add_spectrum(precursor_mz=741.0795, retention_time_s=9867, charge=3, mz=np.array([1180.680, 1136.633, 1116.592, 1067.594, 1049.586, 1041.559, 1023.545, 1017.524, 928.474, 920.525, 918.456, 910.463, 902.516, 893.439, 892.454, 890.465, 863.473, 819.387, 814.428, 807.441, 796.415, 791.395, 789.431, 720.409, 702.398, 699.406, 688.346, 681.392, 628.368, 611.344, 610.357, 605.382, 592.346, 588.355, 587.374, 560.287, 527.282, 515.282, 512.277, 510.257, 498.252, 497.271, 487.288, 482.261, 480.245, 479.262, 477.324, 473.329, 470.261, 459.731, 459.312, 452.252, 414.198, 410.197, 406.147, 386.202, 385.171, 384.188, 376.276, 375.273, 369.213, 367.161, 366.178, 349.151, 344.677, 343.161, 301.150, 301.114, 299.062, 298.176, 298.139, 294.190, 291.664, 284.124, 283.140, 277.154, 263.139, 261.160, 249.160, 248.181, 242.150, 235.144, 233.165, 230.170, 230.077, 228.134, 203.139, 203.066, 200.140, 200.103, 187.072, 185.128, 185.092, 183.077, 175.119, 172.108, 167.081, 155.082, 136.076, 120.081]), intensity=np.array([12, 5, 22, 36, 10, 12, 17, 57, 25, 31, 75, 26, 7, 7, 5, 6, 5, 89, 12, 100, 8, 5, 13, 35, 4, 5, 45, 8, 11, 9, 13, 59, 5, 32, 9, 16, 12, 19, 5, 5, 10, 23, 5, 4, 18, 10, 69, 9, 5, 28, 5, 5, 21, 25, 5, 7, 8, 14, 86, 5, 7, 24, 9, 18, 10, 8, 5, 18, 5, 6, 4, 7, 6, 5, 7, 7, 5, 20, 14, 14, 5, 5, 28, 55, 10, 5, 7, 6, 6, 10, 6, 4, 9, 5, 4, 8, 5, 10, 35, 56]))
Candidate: QATTIIADNIIFLSDQTK[+229.1629] (confidence 0.99)
Chemical formula: C96[13C]4H166N23[15N]O32
Precursor mass error: -1.7 ppm
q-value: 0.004
Precursor neutral mass: 2220.217 Da
Order not shown by the fragments: Q1-A2, T4-I5
Labelled peaks:
376.276 y_1 +K[+229.1629]
477.324 y_2 +T
605.382 y_3 +Q
720.409 y_4 +D
807.441 y_5 +S
920.525 y_6 +L
1067.594 y_7 +F
1180.680 y_8 +I
200.103 b_2 +QA
301.150 b_3 +T
515.282 b_5 +TI
628.368 b_6 +I
699.406 b_7 +A
814.428 b_8 +D
928.474 b_9 +N
1041.559 b_10 +I
459.312 y_2-H2O
587.374 y_3-H2O
588.355 y_3-NH3
294.190 y_3-H2O²⁺
702.398 y_4-H2O
789.431 y_5-H2O
902.516 y_6-H2O
452.252 y_6-NH3²⁺
1049.586 y_7-H2O
183.077 b_2-NH3
283.140 b_3-H2O
284.124 b_3-NH3
384.188 b_4-H2O
385.171 b_4-NH3
497.271 b_5-H2O
498.252 b_5-NH3
610.357 b_6-H2O
611.344 b_6-NH3
681.392 b_7-H2O
796.415 b_8-H2O
910.463 b_9-H2O
1023.545 b_10-H2O
1136.633 b_11-H2O
172.108 a_2
487.288 a_5
185.128 int. IA
187.072 int. AD
200.140 int. NI-CO
203.066 int. SD
228.134 int. NI
230.077 int. DN
233.165 int. IF-CO
261.160 int. IF
301.114 int. ADN
343.161 int. DNI
414.198 int. IADN
120.081 imm. F
230.170 tag ion

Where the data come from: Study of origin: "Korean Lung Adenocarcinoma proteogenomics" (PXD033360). Organism: Homo sapiens. Conditions of this sample: material: lung tissue; clinical group: never-smoker lung adenocarcinoma without EGFR or ALK alteration; extract: tryptic peptides, high-pH reversed-phase fraction, global proteome; fraction: 10. Digestion protease: trypsin. Instrument used: Q Exactive. Fragmentation used: HCD.